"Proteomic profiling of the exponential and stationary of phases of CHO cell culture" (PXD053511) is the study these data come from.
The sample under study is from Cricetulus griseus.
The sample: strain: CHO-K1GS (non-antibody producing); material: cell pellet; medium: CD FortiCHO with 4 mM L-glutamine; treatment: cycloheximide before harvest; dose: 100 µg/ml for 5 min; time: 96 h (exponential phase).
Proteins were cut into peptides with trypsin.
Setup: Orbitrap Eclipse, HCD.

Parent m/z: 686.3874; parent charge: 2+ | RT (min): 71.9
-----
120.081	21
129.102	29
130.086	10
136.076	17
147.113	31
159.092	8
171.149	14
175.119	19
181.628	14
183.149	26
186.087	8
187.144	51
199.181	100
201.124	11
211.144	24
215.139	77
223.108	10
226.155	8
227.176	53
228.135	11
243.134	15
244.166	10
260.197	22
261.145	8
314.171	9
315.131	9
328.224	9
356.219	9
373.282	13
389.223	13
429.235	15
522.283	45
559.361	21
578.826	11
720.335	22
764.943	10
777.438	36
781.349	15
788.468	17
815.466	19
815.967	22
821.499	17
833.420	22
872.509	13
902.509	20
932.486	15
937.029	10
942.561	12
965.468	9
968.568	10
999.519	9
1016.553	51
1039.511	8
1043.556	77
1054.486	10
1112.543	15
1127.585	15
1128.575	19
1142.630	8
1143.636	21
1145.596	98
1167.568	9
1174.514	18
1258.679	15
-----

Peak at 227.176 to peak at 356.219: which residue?
The observed gap, 129.043, agrees with the residue mass of glutamate (E), 129.043.

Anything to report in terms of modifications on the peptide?
Nope.

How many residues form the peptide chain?
Length: 11 residues.

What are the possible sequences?
ILENNTQWLLK
Probability: 0.99

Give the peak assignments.
147.113 (y1), 260.197 (y2), 373.282 (y3), 559.361 (y4), 788.468 (y6), 902.509 (y7), 1016.553 (y8), 1145.596 (y9), 1258.679 (y10), 227.176 (b2), 356.219 (b3), 129.102 (y1-H2O), 130.086 (y1-NH3), 999.519 (y8-NH3), 1127.585 (y9-H2O), 1128.575 (y9-NH3), 199.181 (a2), 328.224 (a3), 159.092 (imm. W)

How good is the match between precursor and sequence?
Theoretical m/z = 686.3852, thus error = +3.2 ppm.

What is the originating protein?
Angiopoietin-4 (Angpt4, A0A8C2MHW0), residues 98 to 108 (shared; other genes: 1).

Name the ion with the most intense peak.
The signal at m/z 199.181 is annotated a2: the first 2 residues (IL), charge 1+, minus CO.